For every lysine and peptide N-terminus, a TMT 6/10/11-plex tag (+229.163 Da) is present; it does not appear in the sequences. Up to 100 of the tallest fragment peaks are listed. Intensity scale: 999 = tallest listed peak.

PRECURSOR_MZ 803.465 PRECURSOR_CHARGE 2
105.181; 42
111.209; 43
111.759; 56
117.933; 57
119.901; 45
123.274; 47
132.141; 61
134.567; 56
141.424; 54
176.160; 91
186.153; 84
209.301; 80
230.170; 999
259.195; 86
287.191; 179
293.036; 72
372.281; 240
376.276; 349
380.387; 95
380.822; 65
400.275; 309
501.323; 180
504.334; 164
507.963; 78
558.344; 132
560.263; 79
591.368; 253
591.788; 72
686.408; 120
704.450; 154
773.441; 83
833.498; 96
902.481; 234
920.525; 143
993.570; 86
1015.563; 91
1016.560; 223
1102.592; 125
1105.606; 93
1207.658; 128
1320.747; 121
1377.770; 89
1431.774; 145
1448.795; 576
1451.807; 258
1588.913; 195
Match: GLTGQSELSQK [near certain]
Chemical formula: C63[13C]8H122N16[15N]2O23
Backbone bonds with an ion: 10 of 10
Protein: Cingulin (CGN, A7YH32)
Species: Canis lupus
Residues whose order the peaks leave open: none
Identified fragments:
  230.170 whole tag
  259.195 a1
  287.191 b1
  372.281 a2
  376.276 y1
  400.275 b2
  501.323 b3
  504.334 y2
  558.344 b4
  591.368 y3
  686.408 b5
  704.450 y4
  773.441 b6
  833.498 y5
  902.481 b7
  920.525 y6
  1015.563 b8
  1102.592 b9
  1105.606 y8

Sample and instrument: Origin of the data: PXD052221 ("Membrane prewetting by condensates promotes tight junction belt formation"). Species: Canis lupus familiaris. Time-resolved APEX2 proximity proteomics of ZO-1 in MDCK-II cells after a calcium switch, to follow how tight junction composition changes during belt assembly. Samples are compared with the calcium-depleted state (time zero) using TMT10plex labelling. Sample conditions: strain: MDCK-II. The protein sample was treated with trypsin for digestion. MS/MS acquired on Orbitrap Fusion Lumos.